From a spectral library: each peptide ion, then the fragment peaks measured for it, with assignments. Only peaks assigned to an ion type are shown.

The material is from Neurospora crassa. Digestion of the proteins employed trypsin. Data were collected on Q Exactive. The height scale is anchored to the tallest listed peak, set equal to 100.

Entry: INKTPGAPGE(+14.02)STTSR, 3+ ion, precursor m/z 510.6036
112.087 6 (Imm-R-NH3)
175.119 39 (y1)
200.139 16 (a2)
226.119 33 (internal PGA)
262.150 12 (y2)
298.140 17 (internal PGE(+14.02))
327.168 6 (internal TPGA)
363.200 24 (y3)
424.709 28 (y8 2+)
464.250 20 (y4)
551.280 69 (y5)
694.337 35 (y6)
751.357 100 (y7)
848.413 39 (y8)
1073.525 19 (y11)
P(correct): 0.90

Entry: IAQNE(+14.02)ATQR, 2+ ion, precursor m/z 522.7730
101.072 29 (Imm-Q)
112.087 19 (Imm-R-NH3)
157.109 11 (y1-H2O)
157.134 34 (a2)
158.093 17 (y1-NH3)
175.119 100 (y1)
185.129 21 (b2)
286.152 10 (y2-NH3)
303.180 6 (y2)
404.226 25 (y3)
421.711 21 (y7-H2O 2+)
422.206 6 (y7-NH3 2+)
475.266 37 (y4)
600.316 11 (y5-H2O)
618.326 36 (y5)
732.366 53 (y6)
843.402 22 (y7-NH3)
860.427 27 (y7)
931.459 37 (y8)
P(correct): 0.90

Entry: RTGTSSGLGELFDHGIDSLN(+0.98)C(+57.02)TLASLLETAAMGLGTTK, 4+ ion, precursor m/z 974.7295
104.054 14 (Imm-M)
110.072 24 (Imm-H)
120.081 56 (Imm-F)
129.102 35 (y1-H2O)
133.043 17 (Imm-C(cam))
147.112 22 (y1)
185.128 16 (internal LA)
187.145 26 (internal TL-CO)
215.139 29 (internal TL)
228.135 21 (internal GLG)
248.160 21 (y2)
329.180 18 (internal GLGT)
349.208 65 (y3)
388.221 19 (y4-H2O)
406.230 89 (y4)
519.312 16 (y5)
576.337 100 (y6)
707.373 57 (y7)
740.346 29 (b21 3+)
778.409 66 (y8)
814.900 78 (b16 2+)
849.443 58 (y9)
872.411 31 (b17 2+)
872.916 61 (b17 2+ iso1)
906.935 52 (b18-H2O 2+)
915.931 80 (b18 2+)
932.469 17 (y10-H2O)
950.487 54 (y10)
963.468 56 (b19-H2O 2+)
972.475 73 (b19 2+)
1029.986 78 (b20 2+)
1079.529 71 (y11)
1160.532 21 (b22 2+)
1192.605 62 (y12)
1296.105 18 (b25 2+)
1321.632 21 (b13)
1515.727 23 (b15)
P(correct): 0.95

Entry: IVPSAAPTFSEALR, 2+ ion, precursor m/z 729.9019
175.120 16 (y1)
185.165 18 (a2)
213.160 5 (b2)
238.119 32 (internal PSA-H2O)
256.130 47 (internal PSA)
327.166 26 (internal PSAA)
359.240 8 (y3)
460.743 7 (y8 2+)
575.312 6 (y5)
722.379 6 (y6)
806.409 8 (y7-NH3)
823.424 7 (y7)
902.463 5 (y8-H2O)
903.453 5 (y8-NH3)
920.484 100 (y8)
991.522 19 (y9)
1062.562 17 (y10)
1149.594 19 (y11)
1246.637 17 (y12)
P(correct): 0.99